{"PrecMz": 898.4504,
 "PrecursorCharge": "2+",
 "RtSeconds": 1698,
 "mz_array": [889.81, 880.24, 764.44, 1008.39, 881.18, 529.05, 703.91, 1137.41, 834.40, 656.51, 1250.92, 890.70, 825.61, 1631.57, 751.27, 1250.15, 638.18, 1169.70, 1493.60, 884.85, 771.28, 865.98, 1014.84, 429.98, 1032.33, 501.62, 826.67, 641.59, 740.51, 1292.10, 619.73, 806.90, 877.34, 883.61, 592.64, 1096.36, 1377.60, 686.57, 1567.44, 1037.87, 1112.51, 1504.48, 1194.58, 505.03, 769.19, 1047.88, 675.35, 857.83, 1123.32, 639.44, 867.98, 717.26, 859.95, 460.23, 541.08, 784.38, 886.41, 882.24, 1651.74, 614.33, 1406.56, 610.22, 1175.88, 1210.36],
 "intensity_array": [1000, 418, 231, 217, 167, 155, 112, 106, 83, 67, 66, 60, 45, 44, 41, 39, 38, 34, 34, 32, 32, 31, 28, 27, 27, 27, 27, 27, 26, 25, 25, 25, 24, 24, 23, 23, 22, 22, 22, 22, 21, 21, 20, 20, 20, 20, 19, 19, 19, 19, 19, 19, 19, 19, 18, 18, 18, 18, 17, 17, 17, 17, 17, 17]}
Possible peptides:
  QTC[Carbamidomethyl]GVLEEDTAFGIKK - 99%
Calculated monoisotopic mass: 1794.8822 Da
Precursor error: +2.3 ppm
Neutral mass: 1794.886 Da
Order not shown by the fragments: T2-C3, G4-L6, E8-D9, T10-K16
Identified fragments:
429.98  b4-NH3
529.05  b5-NH3
703.91  y13^2
764.44  y7
771.28  b7-NH3
834.40  y15^2
889.81  precursor-H2O^2
1008.39  y9
1032.33  b9
1137.41  y10
1493.60  a14
1504.48  b14-NH3
1631.57  b15-H2O

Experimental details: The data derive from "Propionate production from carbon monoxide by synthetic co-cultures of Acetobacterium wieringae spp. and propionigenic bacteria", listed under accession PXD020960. Species listed for the study: Acetobacterium wieringae and Anaerotignum neopropionicum DSM 3847. The sample: strain: Acetobacterium wieringae strain JM + Anaerotignum neopropionicum DSM 3847; material: cell pellet; treatment: carbon monoxide with 20 mM acetate; medium: basal medium with 1 mM formate, 0.1 g/L yeast extract, 20 mM acetate, CO/N2/CO2 (50:30:20) headspace; time: day 15; extract: SDS lysate, in-gel trypsin digest; fraction: gel slice 1. The protease used was trypsin. Instrument: LTQ Orbitrap (fragmentation by CID). Fragments were measured at unit resolution, so match them within 0.5 m/z.